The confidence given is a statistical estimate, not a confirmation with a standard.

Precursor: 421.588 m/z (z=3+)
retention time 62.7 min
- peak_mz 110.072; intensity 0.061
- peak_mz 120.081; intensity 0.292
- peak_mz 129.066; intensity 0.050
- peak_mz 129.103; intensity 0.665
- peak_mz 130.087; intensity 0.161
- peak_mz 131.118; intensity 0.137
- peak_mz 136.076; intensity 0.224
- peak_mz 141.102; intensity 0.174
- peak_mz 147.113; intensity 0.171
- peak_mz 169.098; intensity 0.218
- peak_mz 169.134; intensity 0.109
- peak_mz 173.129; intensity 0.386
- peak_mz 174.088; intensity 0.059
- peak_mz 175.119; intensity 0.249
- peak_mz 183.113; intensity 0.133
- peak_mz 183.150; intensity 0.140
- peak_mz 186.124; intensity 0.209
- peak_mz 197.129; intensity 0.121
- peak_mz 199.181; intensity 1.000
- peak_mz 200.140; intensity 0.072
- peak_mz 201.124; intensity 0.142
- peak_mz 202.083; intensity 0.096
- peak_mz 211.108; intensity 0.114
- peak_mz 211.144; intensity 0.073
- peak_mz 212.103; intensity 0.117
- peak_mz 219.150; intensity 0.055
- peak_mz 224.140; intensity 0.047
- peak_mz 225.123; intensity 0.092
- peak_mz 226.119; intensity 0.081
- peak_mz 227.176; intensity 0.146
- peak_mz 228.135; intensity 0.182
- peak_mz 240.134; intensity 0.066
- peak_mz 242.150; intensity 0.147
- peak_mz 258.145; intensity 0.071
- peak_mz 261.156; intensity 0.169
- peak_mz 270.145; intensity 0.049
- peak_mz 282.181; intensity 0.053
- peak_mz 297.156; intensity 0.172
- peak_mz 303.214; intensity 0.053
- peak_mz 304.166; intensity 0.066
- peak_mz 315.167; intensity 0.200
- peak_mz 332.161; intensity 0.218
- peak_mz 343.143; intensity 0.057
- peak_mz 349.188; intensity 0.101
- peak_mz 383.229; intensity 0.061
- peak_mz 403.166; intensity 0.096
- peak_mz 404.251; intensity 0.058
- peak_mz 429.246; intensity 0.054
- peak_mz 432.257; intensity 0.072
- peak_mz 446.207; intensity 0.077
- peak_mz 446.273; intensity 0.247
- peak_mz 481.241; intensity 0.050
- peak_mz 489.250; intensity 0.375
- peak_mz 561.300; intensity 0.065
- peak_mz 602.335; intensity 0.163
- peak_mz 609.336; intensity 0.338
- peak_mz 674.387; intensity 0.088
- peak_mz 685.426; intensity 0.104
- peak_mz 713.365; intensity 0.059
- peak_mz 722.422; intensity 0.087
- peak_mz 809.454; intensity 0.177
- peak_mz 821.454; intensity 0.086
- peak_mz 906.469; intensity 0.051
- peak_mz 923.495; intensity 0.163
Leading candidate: LIINSLYK(cam)NK
How sure: very likely, 90%
Formula: C58H99N15O16; Calculated mass: 1261.7394 Da; Share of listed intensity explained: 42%; Backbone bonds with an ion: 8 of 9; Protein match: Endoplasmin (Hsp90b1, P08113); Organism: Mus musculus
Explained peaks:
129.10: y1-H2O
130.09: y1-NH3
136.08: imm(Y)
147.11: y1
199.18: a2
227.18: b2
261.16: y2
297.16: INS-H2O internal
315.17: INS internal
429.25: y3-NH3
446.27: y3
609.34: y4
722.42: y5
809.45: y6
906.47: y7-NH3
923.50: y7

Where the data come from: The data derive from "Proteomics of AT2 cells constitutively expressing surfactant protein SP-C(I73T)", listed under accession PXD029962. The sample was obtained from Mus musculus. Experimental condition: strain: C57BL/6J; material: isolated lung alveolar type 2 cells; genotype: Sftpc I73T knock-in with Emc3 deletion in AT2 cells (I73T/CreERT;Emc3 flox/flox). Digestion protease: trypsin. The measurements used Q Exactive HF as the mass spectrometer and HCD for fragmentation.